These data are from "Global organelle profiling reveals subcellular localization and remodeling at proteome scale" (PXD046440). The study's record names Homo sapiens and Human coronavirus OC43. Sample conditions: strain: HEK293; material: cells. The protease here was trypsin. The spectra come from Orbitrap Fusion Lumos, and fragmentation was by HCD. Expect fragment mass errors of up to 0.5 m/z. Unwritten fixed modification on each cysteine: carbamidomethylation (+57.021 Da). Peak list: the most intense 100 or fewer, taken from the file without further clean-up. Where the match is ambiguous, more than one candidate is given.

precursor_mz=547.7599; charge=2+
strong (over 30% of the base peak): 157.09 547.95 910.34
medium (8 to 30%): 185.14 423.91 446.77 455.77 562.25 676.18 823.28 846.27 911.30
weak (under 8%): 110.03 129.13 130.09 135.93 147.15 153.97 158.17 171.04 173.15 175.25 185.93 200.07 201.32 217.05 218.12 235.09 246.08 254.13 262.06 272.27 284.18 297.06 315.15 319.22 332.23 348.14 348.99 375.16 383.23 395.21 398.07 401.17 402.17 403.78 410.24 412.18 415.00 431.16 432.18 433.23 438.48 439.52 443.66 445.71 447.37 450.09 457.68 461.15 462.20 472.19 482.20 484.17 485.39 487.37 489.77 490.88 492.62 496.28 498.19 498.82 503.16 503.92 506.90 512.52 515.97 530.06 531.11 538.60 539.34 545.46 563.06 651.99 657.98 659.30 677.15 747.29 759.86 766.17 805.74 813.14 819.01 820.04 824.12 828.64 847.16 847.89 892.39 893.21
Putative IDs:
1) ALSM[Oxidation]NTENAK [99%]
Modified residues: oxidation on M4
Error: -1.9 ppm
Intensity explained: 43%
Cleavages seen: 9 of 9
Measured neutral mass: 1093.505 Da
Explained peaks: 147.15 y1, 157.09 a2, 185.14 b2, 200.07 y2-18, 218.12 y2, 254.13 b3-18, 315.15 y3-17, 332.23 y3, 401.17 b4-18, 412.18 y7(2+), 446.77 y8-18(2+), 455.77 y8(2+), 461.15 y4, 462.20 y4 13C, 512.52 y9(2+), 538.60 parent-18(2+), 562.25 y5, 563.06 y5 13C, 659.30 y6-17, 676.18 y6, 677.15 y6 13C, 823.28 y7, 824.12 y7 13C, 892.39 y8-18, 910.34 y8, 911.30 y8 13C